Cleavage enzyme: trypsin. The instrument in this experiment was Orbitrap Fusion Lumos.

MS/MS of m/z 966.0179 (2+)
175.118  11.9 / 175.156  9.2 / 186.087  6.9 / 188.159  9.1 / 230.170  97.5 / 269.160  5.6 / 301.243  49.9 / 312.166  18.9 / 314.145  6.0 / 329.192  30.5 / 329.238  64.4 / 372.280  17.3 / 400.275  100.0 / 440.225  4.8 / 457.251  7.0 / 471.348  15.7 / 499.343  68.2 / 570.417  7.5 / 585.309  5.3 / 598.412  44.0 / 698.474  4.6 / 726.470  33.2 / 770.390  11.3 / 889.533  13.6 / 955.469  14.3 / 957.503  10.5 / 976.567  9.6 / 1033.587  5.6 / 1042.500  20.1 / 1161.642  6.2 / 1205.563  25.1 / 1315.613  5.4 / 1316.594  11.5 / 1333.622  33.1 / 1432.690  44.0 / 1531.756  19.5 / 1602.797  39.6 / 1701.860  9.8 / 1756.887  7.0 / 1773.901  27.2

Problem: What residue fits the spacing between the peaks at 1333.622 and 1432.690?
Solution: Taking the difference yields 99.068, in agreement with valine (V), residue mass 99.068.

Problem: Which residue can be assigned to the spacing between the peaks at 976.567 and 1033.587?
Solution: With a residue mass of 57.021, glycine (G) matches the gap of 57.020.

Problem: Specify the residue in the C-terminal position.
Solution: R (arginine).

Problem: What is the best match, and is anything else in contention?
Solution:
  [+229.1629]-VAVVQYSGQGQQQPGR | 99%

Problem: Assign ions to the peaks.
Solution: y1 = 175.118, internal GQ = 186.087, cleaved tag = 230.170, a1 = 301.243, y3-NH3 = 312.166, internal QGQ = 314.145, y3 = 329.192, b1 = 329.238, a2 = 372.280, b2 = 400.275, y4-NH3 = 440.225, y4 = 457.251, a3 = 471.348, b3 = 499.343, a4 = 570.417, y5 = 585.309, b4 = 598.412, a5 = 698.474, b5 = 726.470, y7 = 770.390, b6 = 889.533, y9 = 955.469, precursor-NH3^2 = 957.503, b7 = 976.567, b8 = 1033.587, y10 = 1042.500, b9 = 1161.642, y11 = 1205.563, y12-H2O = 1315.613, y12-NH3 = 1316.594, y12 = 1333.622, y13 = 1432.690, y14 = 1531.756, y15 = 1602.797

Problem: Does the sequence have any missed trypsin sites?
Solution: There are none.